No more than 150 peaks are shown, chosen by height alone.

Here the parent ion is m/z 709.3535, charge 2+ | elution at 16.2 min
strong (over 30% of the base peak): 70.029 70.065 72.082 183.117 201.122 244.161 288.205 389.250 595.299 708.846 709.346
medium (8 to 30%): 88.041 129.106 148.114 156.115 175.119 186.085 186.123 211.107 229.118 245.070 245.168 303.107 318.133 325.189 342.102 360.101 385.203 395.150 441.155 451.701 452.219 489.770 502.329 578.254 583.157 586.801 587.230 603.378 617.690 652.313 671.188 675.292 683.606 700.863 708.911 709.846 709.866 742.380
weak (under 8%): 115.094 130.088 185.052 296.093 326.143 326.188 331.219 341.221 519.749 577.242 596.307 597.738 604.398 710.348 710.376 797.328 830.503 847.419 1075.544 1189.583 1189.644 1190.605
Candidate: EVDDENLTLTLR
Estimated probability: 0.99
Modifications: none
Theoretical neutral mass: 1416.7096 Da
Share of listed intensity explained: 31%
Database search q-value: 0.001
Taxon: Brassica oleracea
Precursor neutral mass: 1416.692 Da
Stretches of unproven order: E1-V2, D3-E5, N6-L7
Matched peaks: 175.119 is y1+ | 288.205 is y2+ | 389.250 is y3+ | 502.329 is y4+ | 603.378 is y5+ | 830.503 is y7+ | 1189.583 is y10+ | 595.299 is y10++ | 229.118 is b2+ | 586.801 is y10-NH3++ | 211.107 is b2-H2O+ | 441.155 is b4-H2O+ | 797.328 is b7-H2O+ | 201.122 is a2+ | 360.101 is DDE internal | 72.082 is V immonium

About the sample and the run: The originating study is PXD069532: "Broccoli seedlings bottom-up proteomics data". Source organism: Brassica oleracea var. italica. Sample details: material: seedlings. The peptides result from digestion with trypsin. Spectra from 6550 iFunnel Q-TOF LC/MS, fragmentation method HCD.